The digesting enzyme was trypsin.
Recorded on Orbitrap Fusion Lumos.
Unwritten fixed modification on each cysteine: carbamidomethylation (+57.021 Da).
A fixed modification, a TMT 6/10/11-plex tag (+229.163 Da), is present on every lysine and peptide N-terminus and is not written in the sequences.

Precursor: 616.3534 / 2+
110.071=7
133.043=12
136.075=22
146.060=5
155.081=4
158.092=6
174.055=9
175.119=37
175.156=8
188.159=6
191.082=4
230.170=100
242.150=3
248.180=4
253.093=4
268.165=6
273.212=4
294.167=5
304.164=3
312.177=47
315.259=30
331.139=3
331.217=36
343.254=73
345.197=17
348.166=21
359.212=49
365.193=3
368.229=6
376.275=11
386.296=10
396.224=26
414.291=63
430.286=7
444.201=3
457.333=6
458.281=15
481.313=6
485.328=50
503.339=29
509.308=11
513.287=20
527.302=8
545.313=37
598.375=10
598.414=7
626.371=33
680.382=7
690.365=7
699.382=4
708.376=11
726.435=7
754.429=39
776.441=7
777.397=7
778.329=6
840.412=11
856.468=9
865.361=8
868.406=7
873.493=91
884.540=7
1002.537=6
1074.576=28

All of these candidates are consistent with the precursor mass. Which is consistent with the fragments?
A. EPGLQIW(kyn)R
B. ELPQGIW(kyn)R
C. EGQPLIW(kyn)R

A
Matched b and y ion counts: 8 for A, 5 for B and 5 for C.

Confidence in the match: good, 90%
Peak assignments: y(1) at 175.119, y(2) at 365.193, y(6) at 776.441, y(7) at 873.493, b(1) at 359.212, b(3) at 513.287, b(4) at 626.371, b(5) at 754.429, y(1)-NH3 at 158.092, y(2)-NH3 at 348.166, y(7)-NH3 at 856.468, a(1) at 331.217, a(4) at 598.375, a(5) at 726.435, int PGL at 268.165, int PGLQ at 396.224, int PGLQI at 509.308, int PGLQIW(kyn) at 699.382, whole tag at 230.170